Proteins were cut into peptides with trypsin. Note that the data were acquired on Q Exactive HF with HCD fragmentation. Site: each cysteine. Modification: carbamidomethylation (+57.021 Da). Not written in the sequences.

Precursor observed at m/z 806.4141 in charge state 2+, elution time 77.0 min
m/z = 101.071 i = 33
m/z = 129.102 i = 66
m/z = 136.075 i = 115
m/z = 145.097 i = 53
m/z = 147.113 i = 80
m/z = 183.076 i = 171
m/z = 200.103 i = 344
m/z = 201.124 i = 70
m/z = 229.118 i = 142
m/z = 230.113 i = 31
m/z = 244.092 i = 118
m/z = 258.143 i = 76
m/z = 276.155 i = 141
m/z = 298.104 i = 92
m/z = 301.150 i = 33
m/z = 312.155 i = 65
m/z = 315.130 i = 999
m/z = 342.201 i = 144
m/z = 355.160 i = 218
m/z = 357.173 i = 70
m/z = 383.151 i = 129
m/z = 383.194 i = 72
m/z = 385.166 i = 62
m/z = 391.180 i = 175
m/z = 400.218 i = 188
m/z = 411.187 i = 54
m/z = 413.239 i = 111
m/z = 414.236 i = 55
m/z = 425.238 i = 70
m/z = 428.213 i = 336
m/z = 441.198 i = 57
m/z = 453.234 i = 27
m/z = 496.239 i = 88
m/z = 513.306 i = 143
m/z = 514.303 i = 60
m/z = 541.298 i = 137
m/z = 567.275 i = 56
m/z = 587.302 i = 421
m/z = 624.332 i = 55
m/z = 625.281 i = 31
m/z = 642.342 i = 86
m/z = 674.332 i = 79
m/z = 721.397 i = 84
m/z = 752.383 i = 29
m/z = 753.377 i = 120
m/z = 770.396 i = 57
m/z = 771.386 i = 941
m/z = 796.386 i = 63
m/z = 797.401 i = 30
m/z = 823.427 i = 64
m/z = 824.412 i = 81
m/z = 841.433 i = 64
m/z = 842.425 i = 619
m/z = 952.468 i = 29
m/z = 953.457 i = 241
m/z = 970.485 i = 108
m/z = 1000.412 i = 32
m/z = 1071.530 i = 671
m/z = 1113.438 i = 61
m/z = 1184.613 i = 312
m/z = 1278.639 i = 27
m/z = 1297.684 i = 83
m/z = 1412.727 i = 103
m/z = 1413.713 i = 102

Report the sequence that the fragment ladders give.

Precursor at m/z 806.4141 and 2+, hence neutral mass 1610.814 Da.

From the C-terminus, the y series, with water plus one proton (19.018) as its origin:
y1 147.113: +128.095 = K
y2 276.155: +129.042 = E
y3 391.180: +115.025 = D
y5 587.302: +196.122 = a gap consistent with P + V
y6 674.332: +87.030 = S
y7 771.386: +97.054 = P
y8 842.425: +71.039 = A
y9 970.485: +128.060 = Q
y10 1071.530: +101.045 = T
y11 1184.613: +113.083 = L/I
y12 1297.684: +113.071 = L/I
y13 1412.727: +115.043 = D
Difference between MH+ and the last y ion: 199.09 = a gap consistent with A + Q

From the N-terminus, the b series, with one proton (1.007) as its origin:
b2 200.103: +199.096 = a gap consistent with A + Q
b3 315.130: +115.027 = D
b4 428.213: +113.083 = L/I
b5 541.298: +113.085 = L/I
b6 642.342: +101.044 = T
b7 770.396: +128.054 = Q
b8 841.433: +71.037 = A

From these steps alone: <gap 199.096>DLLTQAPS<gap 196.122>DEK. Any L could be I.

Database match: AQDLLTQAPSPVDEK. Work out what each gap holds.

199.096: AQ, 199.096 by calculation
196.122: PV, 196.121 by calculation
The peptide's calculated mass is 1610.815 Da.

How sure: near certain, 99%
Fragment ions: 101.07 = imm. Q; 129.10 = y(1)-H2O; 147.11 = y(1); 183.08 = b(2)-NH3; 200.10 = b(2); 201.12 = int. DL-CO; 229.12 = int. DL; 230.11 = int. TQ; 244.09 = int. QD; 258.14 = y(2)-H2O; 276.16 = y(2); 298.10 = b(3)-NH3; 301.15 = int. TQA; 312.16 = int. PVD; 315.13 = b(3); 342.20 = int. DLL; 357.17 = int. QDL; 391.18 = y(3); 400.22 = a(4); 411.19 = b(4)-NH3; 414.24 = int. LTQA; 428.21 = b(4); 441.20 = int. PVDE; 496.24 = int. PSPVD; 513.31 = a(5); 541.30 = b(5); 587.30 = y(5); 624.33 = b(6)-H2O; 625.28 = int. PSPVDE; 642.34 = b(6); 674.33 = y(6); 752.38 = b(7)-H2O; 753.38 = b(7)-NH3; 770.40 = b(7); 771.39 = y(7); 797.40 = precursor-H2O^2; 823.43 = b(8)-H2O; 824.41 = b(8)-NH3; 841.43 = b(8); 842.43 = y(8); 952.47 = y(9)-H2O; 953.46 = y(9)-NH3; 970.49 = y(9); 1071.53 = y(10); 1184.61 = y(11); 1297.68 = y(12); 1412.73 = y(13)